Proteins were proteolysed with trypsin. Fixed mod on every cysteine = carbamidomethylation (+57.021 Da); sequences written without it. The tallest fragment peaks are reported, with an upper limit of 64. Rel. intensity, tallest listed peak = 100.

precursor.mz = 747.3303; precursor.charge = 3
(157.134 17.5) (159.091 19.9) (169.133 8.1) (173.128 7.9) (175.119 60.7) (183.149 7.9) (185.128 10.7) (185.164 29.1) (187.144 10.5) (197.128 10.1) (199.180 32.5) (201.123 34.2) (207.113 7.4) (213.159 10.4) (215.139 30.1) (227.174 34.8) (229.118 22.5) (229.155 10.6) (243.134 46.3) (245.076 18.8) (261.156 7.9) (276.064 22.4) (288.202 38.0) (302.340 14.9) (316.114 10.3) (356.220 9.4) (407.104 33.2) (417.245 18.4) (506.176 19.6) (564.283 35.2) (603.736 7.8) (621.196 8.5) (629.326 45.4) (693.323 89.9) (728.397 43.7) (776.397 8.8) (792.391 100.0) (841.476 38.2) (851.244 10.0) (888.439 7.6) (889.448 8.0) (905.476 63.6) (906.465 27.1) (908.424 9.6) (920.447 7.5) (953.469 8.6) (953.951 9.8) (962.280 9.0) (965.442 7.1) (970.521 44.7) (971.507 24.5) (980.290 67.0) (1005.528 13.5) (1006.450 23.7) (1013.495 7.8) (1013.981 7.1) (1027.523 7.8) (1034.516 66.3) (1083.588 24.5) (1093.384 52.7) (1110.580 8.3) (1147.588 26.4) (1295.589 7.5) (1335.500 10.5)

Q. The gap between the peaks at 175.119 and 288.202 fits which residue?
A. Gap: 113.083 | Match: leucine or isoleucine (L/I) | Residue mass: 113.084

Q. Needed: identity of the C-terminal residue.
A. The residue is arginine (R).

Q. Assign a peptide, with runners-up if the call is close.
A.
  CDMVDDDELLELVEM(+15.99)EIR: 0.99

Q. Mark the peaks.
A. 175.119 y1, 288.202 y2, 417.245 y3, 564.283 y4, 693.323 y5, 792.391 y6, 905.476 y7, 1034.516 y8, 1147.588 y9, 276.064 b2, 407.104 b3, 506.176 b4, 621.196 b5, 851.244 b7, 980.290 b8, 1093.384 b9, 1335.500 b11, 629.326 y5-CH4SO, 728.397 y6-CH4SO, 841.476 y7-CH4SO, 888.439 y7-NH3, 970.521 y8-CH4SO, 908.424 y15-H2O^2+, 962.280 b8-H2O, 185.164 int. LV-CO, 199.180 int. LL-CO, 201.123 int. VE-CO, 213.159 int. LV, 215.139 int. EL-CO, 227.174 int. LL, 229.118 int. VE, 243.134 int. EL, 245.076 int. DE, 356.220 int. ELL, 889.448 y7-NH3 iso1

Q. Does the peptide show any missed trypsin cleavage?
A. No missed sites.